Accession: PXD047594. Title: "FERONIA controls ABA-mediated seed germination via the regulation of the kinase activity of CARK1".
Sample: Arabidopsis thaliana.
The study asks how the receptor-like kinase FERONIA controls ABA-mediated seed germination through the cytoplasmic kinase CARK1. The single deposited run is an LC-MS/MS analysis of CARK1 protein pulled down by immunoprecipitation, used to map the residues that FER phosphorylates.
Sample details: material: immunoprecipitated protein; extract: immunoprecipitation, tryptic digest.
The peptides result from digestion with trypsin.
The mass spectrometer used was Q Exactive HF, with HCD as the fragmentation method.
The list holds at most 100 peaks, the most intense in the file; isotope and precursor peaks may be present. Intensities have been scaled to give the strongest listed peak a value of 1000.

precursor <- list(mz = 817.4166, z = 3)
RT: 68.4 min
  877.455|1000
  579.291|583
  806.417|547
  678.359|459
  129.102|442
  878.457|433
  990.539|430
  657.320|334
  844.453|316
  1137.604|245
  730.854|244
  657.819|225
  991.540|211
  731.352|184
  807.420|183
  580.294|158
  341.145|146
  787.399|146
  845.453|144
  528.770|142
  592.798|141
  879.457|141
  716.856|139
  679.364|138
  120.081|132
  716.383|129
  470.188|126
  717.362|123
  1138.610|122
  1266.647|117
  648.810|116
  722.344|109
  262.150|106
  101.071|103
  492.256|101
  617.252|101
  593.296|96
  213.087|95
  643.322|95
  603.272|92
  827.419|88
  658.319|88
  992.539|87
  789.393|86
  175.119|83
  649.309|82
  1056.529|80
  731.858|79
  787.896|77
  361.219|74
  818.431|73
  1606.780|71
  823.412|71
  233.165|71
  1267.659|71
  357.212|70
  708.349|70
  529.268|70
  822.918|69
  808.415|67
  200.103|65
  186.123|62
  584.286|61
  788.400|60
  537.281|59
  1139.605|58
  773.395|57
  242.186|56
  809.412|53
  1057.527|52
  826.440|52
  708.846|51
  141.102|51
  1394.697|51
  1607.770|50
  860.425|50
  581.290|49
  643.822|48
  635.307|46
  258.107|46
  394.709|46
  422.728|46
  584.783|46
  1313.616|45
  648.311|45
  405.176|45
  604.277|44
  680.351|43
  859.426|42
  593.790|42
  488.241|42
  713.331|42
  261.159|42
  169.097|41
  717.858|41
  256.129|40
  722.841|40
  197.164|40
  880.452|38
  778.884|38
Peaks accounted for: 175.119 = y1 +R, 262.150 = y2 +S, 361.219 = y3 +V, 492.256 = y4 +M, 579.291 = y5 +S, 678.359 = y6 +V, 806.417 = y7 +Q, 877.455 = y8 +A, 990.539 = y9 +L, 1137.604 = y10 +F, 1266.647 = y11 +E, 1394.697 = y12 +Q, 1606.780 = y14 +PD, 242.186 = b2 +KL, 357.212 = b3 +D, 716.383 = b6 +SSK(cam), 844.453 = b7 +Q, 422.728 = b7^2, 1056.529 = b9 +PD, 528.770 = b9^2, 592.798 = b10^2 +Q, 1313.616 = b11 +E, 657.320 = b11^2, 730.854 = b12^2 +F, 787.399 = b13^2 +L, 822.918 = b14^2 +A, 789.393 = y7-17, 394.709 = y7-18^2, 860.425 = y8-17, 826.440 = b7-18, 827.419 = b7-17, 584.286 = b10-17^2, 648.311 = b11-18^2, 648.810 = b11-17^2, 722.344 = b12-17^2, 778.884 = b13-17^2, 200.103 = AQ internal, 213.087 = PD internal, 233.165 = FL-28 internal, 258.107 = QE internal, 261.159 = FL internal, 341.145 = QPD internal, 405.176 = QEF internal, 470.188 = PDQE internal, 617.252 = PDQEF internal, 101.071 = imm Q, 120.081 = imm F, 529.268 = b9^2 isotope, 580.294 = y5 isotope, 584.783 = b10-17^2 isotope, 593.296 = b10^2 isotope, 649.309 = b11-17^2 isotope, 657.819 = b11^2 isotope, 658.319 = b11^2 2nd isotope, 679.364 = y6 isotope, 722.841 = b12-17^2 isotope, 731.352 = b12^2 isotope, 731.858 = b12^2 2nd isotope, 787.896 = b13^2 isotope, 788.400 = b13^2 2nd isotope, 807.420 = y7 isotope, 845.453 = b7 isotope, 878.457 = y8 isotope, 879.457 = y8 2nd isotope, 991.540 = y9 isotope, 992.539 = y9 2nd isotope, 1057.527 = b9 isotope, 1138.610 = y10 isotope, 1139.605 = y10 2nd isotope, 1267.659 = y11 isotope, 1607.770 = y14 isotope
ID: KLDSSK(cam)QPDQEFLAQVSMVSR, probability 70%
Measured neutral mass: 2449.228 Da